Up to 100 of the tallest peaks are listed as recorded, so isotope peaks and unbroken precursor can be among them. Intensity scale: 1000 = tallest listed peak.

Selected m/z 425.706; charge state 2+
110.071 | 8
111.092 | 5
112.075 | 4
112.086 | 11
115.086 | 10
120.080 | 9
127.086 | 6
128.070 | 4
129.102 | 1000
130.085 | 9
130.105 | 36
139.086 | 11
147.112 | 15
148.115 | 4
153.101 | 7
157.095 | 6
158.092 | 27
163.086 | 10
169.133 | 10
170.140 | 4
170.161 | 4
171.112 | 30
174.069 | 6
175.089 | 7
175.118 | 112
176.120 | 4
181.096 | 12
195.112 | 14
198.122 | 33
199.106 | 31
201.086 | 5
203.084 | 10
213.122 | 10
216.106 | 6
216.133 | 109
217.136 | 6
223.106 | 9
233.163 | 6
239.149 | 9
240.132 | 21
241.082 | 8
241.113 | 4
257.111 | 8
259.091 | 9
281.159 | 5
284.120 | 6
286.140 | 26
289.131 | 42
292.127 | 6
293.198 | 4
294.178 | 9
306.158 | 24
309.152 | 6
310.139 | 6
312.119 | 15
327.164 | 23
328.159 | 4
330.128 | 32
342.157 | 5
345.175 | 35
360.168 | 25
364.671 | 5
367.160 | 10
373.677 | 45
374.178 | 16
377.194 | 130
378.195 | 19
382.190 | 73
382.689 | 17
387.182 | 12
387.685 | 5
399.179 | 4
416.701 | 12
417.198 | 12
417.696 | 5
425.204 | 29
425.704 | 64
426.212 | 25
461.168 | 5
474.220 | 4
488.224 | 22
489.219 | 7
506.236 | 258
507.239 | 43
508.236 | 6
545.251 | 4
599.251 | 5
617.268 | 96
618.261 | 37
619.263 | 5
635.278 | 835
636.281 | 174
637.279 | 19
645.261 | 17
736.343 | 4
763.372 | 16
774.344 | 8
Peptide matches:
1. SKEEAMR (firm, 99%)
Modifications: none
Chemical formula: C33H59N11O13S
Matched intensity: 61%
Bonds covered: 6 of 6
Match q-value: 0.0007
Neutral mass: 849.397 Da
Cleavage: one end was not made by the enzyme
Interpreted peaks: y5 635.278, y4 506.236, y5 iso1 636.281, y3 377.194, y1 175.118, b2 216.133, y5-H2O 617.268, y6²⁺ 382.190, p²⁺ 425.704, y6-NH3²⁺ 373.677, y4 iso1 507.239, y2-NH3 289.131, b3 345.175, b2-H2O 198.122, int. EEA 330.128, b2-NH3 199.106, y1-NH3 158.092, y3-NH3 360.168, y2 306.158, b3-H2O 327.164, y4-H2O 488.224, y5 iso2 637.279, y3 iso1 378.195, y6²⁺ iso1 382.689, y6 763.372, y6-NH3²⁺ iso1 374.178, int. EEA-H2O 312.119, p-H2O²⁺ 416.701, immonium R-NH3 112.086, int. AM 203.084, int. EE 259.091, int. EE-H2O 241.082, int. AM-CO 175.089, b2 iso1 217.136, int. EEAM 461.168, int. EA 201.086, b4 474.220, b5 545.251, y1 iso1 176.120

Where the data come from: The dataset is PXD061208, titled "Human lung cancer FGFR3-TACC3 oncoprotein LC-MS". The sample was sourced from Homo sapiens. Conditions of this sample: strain: A549; material: cell lysate immunoprecipitate; extract: anti-FLAG immunoprecipitation. Proteins were proteolysed with trypsin. Spectra from Orbitrap Exploris 480, fragmentation method HCD.